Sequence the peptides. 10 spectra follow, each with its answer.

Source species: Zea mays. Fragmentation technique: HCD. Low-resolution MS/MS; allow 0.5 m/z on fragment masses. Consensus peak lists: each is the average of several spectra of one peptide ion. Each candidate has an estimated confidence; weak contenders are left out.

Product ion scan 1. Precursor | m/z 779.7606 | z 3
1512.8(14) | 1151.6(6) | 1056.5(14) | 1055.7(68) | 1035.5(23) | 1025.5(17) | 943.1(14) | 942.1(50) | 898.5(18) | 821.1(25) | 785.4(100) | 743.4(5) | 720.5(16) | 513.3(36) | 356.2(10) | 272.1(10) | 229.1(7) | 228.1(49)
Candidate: VQNLIEKPQHDHLPLIEASR
Posterior probability: 90%
Mods: none | Theoretical neutral mass: 2336.2601 Da | Share of listed intensity explained: 75%
Annotation: b2 at 228.1, b12++ at 720.5, y7 at 785.4, y14++ at 821.1, y8 at 898.5, y16++ at 942.1, y9 at 1035.5, y18++ at 1055.7, y13 at 1512.8

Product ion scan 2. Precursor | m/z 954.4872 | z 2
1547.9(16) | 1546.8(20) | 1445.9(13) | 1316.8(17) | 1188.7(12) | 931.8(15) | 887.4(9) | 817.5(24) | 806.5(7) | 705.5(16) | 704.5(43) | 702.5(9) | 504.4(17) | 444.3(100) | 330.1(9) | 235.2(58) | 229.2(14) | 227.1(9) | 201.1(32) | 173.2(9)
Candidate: VYVTEEQELIMEPSLK
Posterior probability: 90%
Mods: none | Theoretical neutral mass: 1906.9598 Da | Share of listed intensity explained: 69%
Annotation: a2 at 235.2, y4 at 444.3, y6 at 704.5, y6 iso1 at 705.5, y7 at 817.5, y11 at 1316.8, y12 at 1445.9, y13 at 1546.8, y13 iso1 at 1547.9

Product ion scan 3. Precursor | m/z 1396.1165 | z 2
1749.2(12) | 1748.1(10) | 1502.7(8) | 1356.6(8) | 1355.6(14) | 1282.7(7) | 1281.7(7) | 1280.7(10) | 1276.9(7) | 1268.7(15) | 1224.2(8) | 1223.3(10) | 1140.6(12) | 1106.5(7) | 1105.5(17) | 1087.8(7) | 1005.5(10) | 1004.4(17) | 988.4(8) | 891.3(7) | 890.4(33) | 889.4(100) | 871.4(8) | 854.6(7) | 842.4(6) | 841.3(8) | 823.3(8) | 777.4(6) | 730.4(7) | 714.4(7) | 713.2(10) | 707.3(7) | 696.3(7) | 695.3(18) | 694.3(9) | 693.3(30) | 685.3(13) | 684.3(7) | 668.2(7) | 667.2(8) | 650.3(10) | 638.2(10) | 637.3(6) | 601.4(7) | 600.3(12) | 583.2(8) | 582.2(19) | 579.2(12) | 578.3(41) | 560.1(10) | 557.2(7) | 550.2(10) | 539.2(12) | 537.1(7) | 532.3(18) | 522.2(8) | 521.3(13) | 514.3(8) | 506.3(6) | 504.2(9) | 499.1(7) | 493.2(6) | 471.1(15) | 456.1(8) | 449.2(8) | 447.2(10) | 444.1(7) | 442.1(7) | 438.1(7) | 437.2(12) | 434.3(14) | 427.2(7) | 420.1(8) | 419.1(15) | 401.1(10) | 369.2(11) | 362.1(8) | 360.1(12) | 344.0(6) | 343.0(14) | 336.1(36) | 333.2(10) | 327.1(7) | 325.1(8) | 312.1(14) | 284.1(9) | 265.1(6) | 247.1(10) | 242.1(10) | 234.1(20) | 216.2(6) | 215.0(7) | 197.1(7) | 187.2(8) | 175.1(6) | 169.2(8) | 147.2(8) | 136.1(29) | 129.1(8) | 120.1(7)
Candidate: YGN[Deamidated]YTLQFADDFSYTDPVDGSTVSK
Posterior probability: 99%
Mods: deamidation on N3 | Theoretical neutral mass: 2790.2185 Da | Share of listed intensity explained: 49%
Annotation: immonium F at 120.1, y1-H2O at 129.1, y1 at 147.2, y2 at 234.1, y3 at 333.2, b3 at 336.1, y4 at 434.3, a4 at 471.1, b4 at 499.1, y5-NH3 at 504.2, y5 at 521.3, y6 at 578.3, y6 iso1 at 579.2, b5-H2O at 582.2, b5 at 600.3, a6 at 685.3, y7 at 693.3, y7 iso1 at 694.3, b6-H2O at 695.3, b6 at 713.2, b7-H2O at 823.3, b7 at 841.3, y9-H2O at 871.4, y9 at 889.4, y9 iso1 at 890.4, b8 at 988.4, y10 at 1004.4, y10 iso1 at 1005.5, y11 at 1105.5, y11 iso1 at 1106.5, y12 at 1268.7, y13 at 1355.6, y13 iso1 at 1356.6, y14 at 1502.7

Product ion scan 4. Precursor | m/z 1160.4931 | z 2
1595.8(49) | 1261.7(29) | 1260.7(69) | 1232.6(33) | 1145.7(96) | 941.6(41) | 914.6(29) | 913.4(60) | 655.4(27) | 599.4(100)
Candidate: YVPYSDGYDDGFDGAVHDATR
Posterior probability: 90%
Mods: none | Theoretical neutral mass: 2318.9716 Da | Share of listed intensity explained: 78%
Annotation: y5 at 599.4, y9 at 941.6, y11 at 1145.7, b11 at 1232.6, y12 at 1260.7, y12 iso1 at 1261.7, y15 at 1595.8

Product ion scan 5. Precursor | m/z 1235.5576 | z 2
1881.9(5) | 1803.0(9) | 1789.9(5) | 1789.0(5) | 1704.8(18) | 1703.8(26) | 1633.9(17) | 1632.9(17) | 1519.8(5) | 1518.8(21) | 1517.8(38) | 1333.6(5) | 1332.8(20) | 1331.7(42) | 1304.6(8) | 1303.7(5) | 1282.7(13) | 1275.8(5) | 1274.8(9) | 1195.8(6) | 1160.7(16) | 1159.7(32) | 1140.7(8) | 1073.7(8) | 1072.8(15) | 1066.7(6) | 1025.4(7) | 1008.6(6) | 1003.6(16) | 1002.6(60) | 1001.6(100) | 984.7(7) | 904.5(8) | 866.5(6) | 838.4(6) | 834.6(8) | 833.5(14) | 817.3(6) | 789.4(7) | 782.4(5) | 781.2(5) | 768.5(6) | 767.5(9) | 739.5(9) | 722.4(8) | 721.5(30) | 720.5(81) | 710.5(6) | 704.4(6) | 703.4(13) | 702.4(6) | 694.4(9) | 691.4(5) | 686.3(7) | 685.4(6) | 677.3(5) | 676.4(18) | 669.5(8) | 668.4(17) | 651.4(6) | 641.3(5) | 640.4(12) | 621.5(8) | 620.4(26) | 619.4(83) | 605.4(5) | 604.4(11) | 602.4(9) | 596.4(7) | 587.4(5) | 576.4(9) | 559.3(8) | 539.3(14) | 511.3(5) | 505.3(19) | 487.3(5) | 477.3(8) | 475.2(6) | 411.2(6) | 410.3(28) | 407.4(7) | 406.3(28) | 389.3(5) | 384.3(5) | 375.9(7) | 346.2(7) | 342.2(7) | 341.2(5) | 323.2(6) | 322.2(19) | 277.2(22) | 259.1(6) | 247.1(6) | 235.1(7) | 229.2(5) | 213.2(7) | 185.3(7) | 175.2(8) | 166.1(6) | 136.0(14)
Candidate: YVM[Oxidation]EEVADGEGDSAPAITPAEFR
Posterior probability: 99%
Mods: oxidation on M3 | Theoretical neutral mass: 2469.1006 Da | Share of listed intensity explained: 67%
Annotation: y1 at 175.2, y2 at 322.2, b3 at 410.3, b3 iso1 at 411.2, y4-NH3 at 505.3, a4 at 511.3, b4 at 539.3, y5-NH3 at 602.4, y5 at 619.4, y5 iso1 at 620.4, a5 at 640.4, b5 at 668.4, b5 iso1 at 669.5, y6-H2O at 702.4, y6-NH3 at 703.4, y6-NH3 iso1 at 704.4, y6 at 720.5, y6 iso1 at 721.5, a6 at 739.5, b6 at 767.5, y7 at 833.5, y7 iso1 at 834.6, b7 at 838.4, y8 at 904.5, y9-NH3 at 984.7, y9 at 1001.6, y9 iso1 at 1002.6, y10 at 1072.8, y10 iso1 at 1073.7, y11 at 1159.7, y11 iso1 at 1160.7, y12 at 1274.8, y12 iso1 at 1275.8, y13 at 1331.7, y13 iso1 at 1332.8, y15 at 1517.8, y15 iso1 at 1518.8, y16 at 1632.9, y16 iso1 at 1633.9, y17 at 1703.8, y17 iso1 at 1704.8, y18 at 1803.0

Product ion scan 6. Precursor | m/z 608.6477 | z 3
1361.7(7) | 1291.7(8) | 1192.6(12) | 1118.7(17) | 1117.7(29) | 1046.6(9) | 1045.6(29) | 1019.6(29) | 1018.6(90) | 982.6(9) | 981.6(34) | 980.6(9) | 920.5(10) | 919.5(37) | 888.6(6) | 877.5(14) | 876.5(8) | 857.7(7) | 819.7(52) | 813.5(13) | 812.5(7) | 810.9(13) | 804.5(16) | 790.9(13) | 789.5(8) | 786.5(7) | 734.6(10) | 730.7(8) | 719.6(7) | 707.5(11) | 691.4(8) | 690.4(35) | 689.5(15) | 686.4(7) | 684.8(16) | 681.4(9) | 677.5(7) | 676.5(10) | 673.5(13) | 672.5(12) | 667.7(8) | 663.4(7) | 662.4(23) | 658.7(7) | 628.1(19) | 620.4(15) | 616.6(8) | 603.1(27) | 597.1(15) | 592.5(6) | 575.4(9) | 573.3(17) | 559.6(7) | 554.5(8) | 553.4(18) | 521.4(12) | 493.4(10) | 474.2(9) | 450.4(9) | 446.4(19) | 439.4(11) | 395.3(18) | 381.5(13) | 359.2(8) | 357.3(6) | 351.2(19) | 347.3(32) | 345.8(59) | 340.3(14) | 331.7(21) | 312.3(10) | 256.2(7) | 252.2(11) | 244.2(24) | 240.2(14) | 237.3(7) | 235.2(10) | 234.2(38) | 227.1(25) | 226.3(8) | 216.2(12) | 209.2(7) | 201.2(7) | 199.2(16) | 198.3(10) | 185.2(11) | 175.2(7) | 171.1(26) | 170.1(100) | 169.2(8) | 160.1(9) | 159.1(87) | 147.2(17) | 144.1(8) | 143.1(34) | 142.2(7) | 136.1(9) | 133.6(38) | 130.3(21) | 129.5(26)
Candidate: WGLVNHVVDDNEVLSK
Posterior probability: 99%
Mods: none | Theoretical neutral mass: 1822.9214 Da | Share of listed intensity explained: 40%
Annotation: y1 at 147.2, immonium W at 159.1, a2 at 216.2, b2-H2O at 226.3, y2 at 234.2, b2 at 244.2, y3 at 347.3, b3 at 357.3, y4 at 446.4, b5-NH3 at 553.4, b5-NH3 iso1 at 554.5, y5 at 575.4, b11-H2O++ at 616.6, y11++ at 628.1, y12++ at 684.8, y6 at 689.5, b6 at 707.5, b13-H2O++ at 730.7, y13++ at 734.6, y7-H2O at 786.5, b7-NH3 at 789.5, y14++ at 790.9, y7 at 804.5, y15++ at 819.7, b8-NH3 at 888.6, y8 at 919.5, y8 iso1 at 920.5, y9 at 1018.6, y9 iso1 at 1019.6, y10 at 1117.7, y10 iso1 at 1118.7, b12-NH3 at 1361.7

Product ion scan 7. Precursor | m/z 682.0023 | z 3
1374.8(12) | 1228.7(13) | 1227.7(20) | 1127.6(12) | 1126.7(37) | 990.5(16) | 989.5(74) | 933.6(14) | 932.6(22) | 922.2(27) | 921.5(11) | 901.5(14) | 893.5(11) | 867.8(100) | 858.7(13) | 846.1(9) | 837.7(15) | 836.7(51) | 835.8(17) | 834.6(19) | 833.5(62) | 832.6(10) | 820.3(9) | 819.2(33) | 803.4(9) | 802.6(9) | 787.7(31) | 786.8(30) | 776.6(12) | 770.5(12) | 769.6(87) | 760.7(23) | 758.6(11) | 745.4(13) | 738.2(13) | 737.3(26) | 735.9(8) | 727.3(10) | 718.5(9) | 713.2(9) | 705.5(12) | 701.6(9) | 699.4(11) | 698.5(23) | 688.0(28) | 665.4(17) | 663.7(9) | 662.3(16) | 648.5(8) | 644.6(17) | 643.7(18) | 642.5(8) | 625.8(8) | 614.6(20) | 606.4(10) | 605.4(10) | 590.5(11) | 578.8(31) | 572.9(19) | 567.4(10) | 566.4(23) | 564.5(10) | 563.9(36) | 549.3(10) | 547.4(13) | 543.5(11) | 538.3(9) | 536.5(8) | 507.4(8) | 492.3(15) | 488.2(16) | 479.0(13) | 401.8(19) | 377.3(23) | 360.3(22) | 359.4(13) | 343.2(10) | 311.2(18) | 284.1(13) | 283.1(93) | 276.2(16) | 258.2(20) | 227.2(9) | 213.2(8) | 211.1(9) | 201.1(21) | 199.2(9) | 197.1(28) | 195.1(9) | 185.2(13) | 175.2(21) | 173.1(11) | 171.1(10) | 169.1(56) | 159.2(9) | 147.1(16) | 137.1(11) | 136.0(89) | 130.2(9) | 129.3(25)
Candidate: YFPVYFTHGVGNGLDTTR
Posterior probability: 99%
Mods: none | Theoretical neutral mass: 2042.9850 Da | Share of listed intensity explained: 48%
Annotation: immonium Y at 136.0, y1 at 175.2, y2 at 276.2, a2 at 283.1, b2 at 311.2, y3-NH3 at 360.3, y3 at 377.3, y4 at 492.3, b4 at 507.4, y11++ at 563.9, y16+++ at 578.8, y5 at 605.4, y12++ at 614.6, y6 at 662.3, y13++ at 688.0, y14++ at 769.6, y7 at 776.6, y15++ at 819.2, y8 at 833.5, y16++ at 867.8, y9 at 932.6, y9 iso1 at 933.6, y10 at 989.5, y10 iso1 at 990.5, y11 at 1126.7, y11 iso1 at 1127.6, y12 at 1227.7, y12 iso1 at 1228.7, y13 at 1374.8

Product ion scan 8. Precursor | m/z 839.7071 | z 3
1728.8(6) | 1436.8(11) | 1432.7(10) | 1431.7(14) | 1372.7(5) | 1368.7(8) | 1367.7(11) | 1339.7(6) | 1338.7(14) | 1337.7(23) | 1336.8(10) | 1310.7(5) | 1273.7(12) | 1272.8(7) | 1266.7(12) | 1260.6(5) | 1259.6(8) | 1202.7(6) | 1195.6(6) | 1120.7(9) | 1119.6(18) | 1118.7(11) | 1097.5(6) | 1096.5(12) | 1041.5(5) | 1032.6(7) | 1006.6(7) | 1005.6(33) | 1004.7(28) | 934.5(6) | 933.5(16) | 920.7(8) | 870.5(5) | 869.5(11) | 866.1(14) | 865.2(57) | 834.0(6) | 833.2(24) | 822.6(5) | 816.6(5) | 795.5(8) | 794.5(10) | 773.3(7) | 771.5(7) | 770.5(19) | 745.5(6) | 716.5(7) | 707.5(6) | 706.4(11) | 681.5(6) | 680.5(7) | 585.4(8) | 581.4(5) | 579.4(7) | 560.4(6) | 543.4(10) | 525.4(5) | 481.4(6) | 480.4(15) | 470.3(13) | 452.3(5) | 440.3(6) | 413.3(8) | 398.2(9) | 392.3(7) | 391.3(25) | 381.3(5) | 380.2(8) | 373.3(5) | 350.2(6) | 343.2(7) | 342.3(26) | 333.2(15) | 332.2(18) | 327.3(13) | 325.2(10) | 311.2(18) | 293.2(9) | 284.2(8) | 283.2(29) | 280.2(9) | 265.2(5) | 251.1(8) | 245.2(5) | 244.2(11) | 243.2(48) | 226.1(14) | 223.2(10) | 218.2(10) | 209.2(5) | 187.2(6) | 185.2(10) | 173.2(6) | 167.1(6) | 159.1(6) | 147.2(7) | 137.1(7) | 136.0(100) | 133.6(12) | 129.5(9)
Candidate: VSYFYEPSIGDYYYGQGHPM[Oxidation]K
Posterior probability: 98%
Mods: oxidation on M20 | Theoretical neutral mass: 2516.0995 Da | Share of listed intensity explained: 33%
Annotation: immonium Y at 136.0, y1 at 147.2, a2 at 159.1, b2 at 187.2, y5++ at 293.2, b3-H2O at 332.2, b3 at 350.2, y3-H2O at 373.3, y3 at 391.3, y3 iso1 at 392.3, y5 at 585.4, y12++ at 716.5, y7 at 770.5, y7 iso1 at 771.5, y13++ at 773.3, y14++ at 816.6, y15++ at 865.2, y8 at 933.5, y8 iso1 at 934.5, y9 at 1096.5, y9 iso1 at 1097.5, y10 at 1259.6, y10 iso1 at 1260.6, y12 at 1431.7, y12 iso1 at 1432.7, y15 at 1728.8

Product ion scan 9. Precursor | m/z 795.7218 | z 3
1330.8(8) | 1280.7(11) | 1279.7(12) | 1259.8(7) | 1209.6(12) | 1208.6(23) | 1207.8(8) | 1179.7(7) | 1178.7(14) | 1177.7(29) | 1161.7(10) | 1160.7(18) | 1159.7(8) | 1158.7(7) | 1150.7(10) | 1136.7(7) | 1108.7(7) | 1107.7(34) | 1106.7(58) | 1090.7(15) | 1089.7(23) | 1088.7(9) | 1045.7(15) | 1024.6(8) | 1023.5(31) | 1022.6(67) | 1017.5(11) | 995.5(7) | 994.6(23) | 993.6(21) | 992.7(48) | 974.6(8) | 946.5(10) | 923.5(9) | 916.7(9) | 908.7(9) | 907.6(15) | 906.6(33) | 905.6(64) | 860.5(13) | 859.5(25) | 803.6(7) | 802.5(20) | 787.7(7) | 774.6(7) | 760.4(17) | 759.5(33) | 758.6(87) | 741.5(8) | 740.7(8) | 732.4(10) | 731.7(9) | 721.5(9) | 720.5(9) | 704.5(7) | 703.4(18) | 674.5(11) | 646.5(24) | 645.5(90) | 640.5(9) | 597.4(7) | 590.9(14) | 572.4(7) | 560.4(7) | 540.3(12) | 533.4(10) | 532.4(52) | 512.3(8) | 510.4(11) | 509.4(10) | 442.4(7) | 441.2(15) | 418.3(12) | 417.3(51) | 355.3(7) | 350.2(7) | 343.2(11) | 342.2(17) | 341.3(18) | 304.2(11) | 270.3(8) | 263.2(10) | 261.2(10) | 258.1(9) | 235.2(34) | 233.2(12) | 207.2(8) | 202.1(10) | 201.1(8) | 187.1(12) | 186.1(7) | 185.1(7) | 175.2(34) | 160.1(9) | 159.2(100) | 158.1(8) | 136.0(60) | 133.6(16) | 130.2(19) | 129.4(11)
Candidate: YVSTHDVGYWANSFLLDLER
Posterior probability: 99%
Mods: none | Theoretical neutral mass: 2384.1437 Da | Share of listed intensity explained: 67%
Annotation: y1-NH3 at 158.1, immonium W at 159.2, y1 at 175.2, a2 at 235.2, b2 at 263.2, y2 at 304.2, b3 at 350.2, y3 at 417.3, y3 iso1 at 418.3, y4 at 532.4, y4 iso1 at 533.4, a5 at 560.4, b11++ at 640.5, y5 at 645.5, y5 iso1 at 646.5, b6 at 703.4, b6 iso1 at 704.5, y6 at 758.6, y6 iso1 at 759.5, b7 at 802.5, b7 iso1 at 803.6, b8 at 859.5, b8 iso1 at 860.5, y7 at 905.6, y7 iso1 at 906.6, y8-H2O at 974.6, y8 at 992.7, y8 iso1 at 993.6, a9 at 994.6, b9 at 1022.6, b9 iso1 at 1023.5, y9-H2O at 1088.7, y9-NH3 at 1089.7, y9-NH3 iso1 at 1090.7, y9 at 1106.7, y9 iso1 at 1107.7, y10-H2O at 1159.7, y10-NH3 at 1160.7, y10-NH3 iso1 at 1161.7, y10 at 1177.7, y10 iso1 at 1178.7, b10 at 1208.6, b10 iso1 at 1209.6, b11 at 1279.7, b11 iso1 at 1280.7

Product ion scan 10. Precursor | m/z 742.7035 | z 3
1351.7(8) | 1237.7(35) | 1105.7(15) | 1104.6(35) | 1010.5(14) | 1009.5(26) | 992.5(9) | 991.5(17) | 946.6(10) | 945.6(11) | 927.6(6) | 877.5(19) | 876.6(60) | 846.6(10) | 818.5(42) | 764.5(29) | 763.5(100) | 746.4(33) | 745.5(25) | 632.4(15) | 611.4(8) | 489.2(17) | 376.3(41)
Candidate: YGAKPDM[Oxidation]ETLDLLNTTATQK
Posterior probability: 90%
Mods: oxidation on M7 | Theoretical neutral mass: 2225.0886 Da | Share of listed intensity explained: 81%
Annotation: y3 at 376.3, b6 at 632.4, y7-H2O at 745.5, y7-NH3 at 746.4, y7 at 763.5, y7 iso1 at 764.5, y15-H2O++ at 846.6, y8 at 876.6, y8 iso1 at 877.5, b9-H2O at 991.5, b9 at 1009.5, b9 iso1 at 1010.5, y10 at 1104.6, y10 iso1 at 1105.7, b11 at 1237.7